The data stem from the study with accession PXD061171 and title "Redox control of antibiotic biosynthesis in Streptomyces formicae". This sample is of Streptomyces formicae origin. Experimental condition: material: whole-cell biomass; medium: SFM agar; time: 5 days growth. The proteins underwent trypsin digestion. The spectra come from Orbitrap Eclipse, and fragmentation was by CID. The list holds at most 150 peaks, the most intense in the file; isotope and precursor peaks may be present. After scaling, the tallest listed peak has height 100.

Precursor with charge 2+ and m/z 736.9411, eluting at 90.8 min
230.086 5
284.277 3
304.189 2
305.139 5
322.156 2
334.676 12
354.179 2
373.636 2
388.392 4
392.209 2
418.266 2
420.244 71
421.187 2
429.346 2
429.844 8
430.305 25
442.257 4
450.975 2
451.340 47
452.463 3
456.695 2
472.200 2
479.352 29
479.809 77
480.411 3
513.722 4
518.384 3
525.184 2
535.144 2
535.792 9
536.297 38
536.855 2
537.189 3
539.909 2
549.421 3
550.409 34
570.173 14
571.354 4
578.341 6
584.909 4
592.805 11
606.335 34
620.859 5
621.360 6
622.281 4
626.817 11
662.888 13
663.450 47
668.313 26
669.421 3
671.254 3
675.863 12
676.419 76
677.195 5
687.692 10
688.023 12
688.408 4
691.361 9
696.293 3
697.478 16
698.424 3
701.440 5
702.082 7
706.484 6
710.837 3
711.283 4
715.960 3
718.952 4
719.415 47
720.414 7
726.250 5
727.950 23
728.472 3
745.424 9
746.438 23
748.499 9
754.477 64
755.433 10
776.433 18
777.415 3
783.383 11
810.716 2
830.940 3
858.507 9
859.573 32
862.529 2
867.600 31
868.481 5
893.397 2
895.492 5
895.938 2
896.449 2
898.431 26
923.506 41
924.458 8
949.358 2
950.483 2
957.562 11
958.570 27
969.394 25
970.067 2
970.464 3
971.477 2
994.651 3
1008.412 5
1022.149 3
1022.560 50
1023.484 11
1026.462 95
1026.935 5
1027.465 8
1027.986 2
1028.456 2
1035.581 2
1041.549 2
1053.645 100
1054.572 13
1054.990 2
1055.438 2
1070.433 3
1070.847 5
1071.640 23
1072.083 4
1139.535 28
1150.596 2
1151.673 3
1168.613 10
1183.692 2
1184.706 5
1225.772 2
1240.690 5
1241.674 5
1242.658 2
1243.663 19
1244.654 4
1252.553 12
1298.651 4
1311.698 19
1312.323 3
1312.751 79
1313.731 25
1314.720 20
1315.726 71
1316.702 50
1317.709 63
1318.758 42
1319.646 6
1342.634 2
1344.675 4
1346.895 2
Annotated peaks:
451.340  y1
550.409  y2
697.478  y3
754.477  y4
867.600  y5
1053.645  y6
420.244  b1
606.335  b2
719.415  b3
776.433  b4
923.506  b5
1022.560  b6
578.341  a2
727.950  precursor-H2O++
720.414  b3 M+1
Candidates: {"(+304.21)-DWLGFVK(+304.21)": "99%"}
Elemental formula: C59[13C]14H111N11[15N]4O16
Intensity explained: 28%
Bond coverage: 6 of 6
Measured neutral mass: 1471.868 Da
Order not shown by the fragments: none